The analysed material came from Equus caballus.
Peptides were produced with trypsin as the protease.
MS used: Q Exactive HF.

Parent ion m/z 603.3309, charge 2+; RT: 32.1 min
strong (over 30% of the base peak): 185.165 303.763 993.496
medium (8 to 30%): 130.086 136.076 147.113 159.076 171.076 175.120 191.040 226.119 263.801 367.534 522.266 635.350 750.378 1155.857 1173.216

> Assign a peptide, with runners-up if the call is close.
LVDKDLNNFK (very high)

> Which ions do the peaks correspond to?
y1-NH3 at 130.086, y1 at 147.113, a2 at 185.165, y4 at 522.266, y5 at 635.350, y6 at 750.378, y8 at 993.496

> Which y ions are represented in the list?
y1, y4, y5, y6 and y8.

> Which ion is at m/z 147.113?
m/z 147.113 is due to y1, that is, the last residue (K), charge 1+.